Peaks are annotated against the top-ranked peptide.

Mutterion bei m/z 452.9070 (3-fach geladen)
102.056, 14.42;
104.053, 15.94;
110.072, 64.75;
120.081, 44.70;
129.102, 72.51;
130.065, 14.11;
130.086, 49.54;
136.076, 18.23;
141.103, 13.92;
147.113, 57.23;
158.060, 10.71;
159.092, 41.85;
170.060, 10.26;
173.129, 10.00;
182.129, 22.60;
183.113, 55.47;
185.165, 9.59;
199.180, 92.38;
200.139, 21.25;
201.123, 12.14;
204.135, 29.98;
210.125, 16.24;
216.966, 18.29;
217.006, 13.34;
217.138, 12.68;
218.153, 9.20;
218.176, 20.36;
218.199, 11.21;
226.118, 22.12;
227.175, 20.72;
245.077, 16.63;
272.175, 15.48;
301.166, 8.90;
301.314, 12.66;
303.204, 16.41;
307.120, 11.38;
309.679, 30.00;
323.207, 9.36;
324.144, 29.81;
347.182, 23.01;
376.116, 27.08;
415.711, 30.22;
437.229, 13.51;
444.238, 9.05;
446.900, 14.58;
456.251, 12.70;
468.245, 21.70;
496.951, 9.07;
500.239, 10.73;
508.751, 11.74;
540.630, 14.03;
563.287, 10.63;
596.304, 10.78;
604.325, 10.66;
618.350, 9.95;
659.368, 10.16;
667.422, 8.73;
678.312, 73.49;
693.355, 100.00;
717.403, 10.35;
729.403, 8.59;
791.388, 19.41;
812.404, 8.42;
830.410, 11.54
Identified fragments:
y6: 693.355
y1-H2O: 129.102
H immonium: 110.072
y1: 147.113
y1-NH3: 130.086
W immonium: 159.092
y7++: 415.711
y6++: 347.182
y4: 468.245
a2: 200.139
Y immonium: 136.076
b2-H2O: 210.125
precursor-H2O+++: 446.900
int(LWH): 437.229
y8++: 508.751
y7: 830.410
y5: 596.304
y8-NH3++: 500.239
b3-H2O: 323.207
y7-H2O: 812.404
Leading candidate: QVLWHPQYGTK 99%
PTMs: none; Precursor error: +0.4 ppm; Bonds covered: 6 of 10; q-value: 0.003; From protein: Latexin (Lxn, P70202); Protein's organism: Mus musculus; Observed mass: 1355.699 Da; Order taken from the database: Q1-L3, Y8-T10

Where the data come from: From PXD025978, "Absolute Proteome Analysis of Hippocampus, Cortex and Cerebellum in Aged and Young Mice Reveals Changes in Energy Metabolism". Source organism: Mus musculus. Experimental condition: strain: C57BL/10J; extract: SDS lysate, MED FASP LysC and trypsin digest. Cleavage enzyme: trypsin. Instrument: Q Exactive HF, HCD.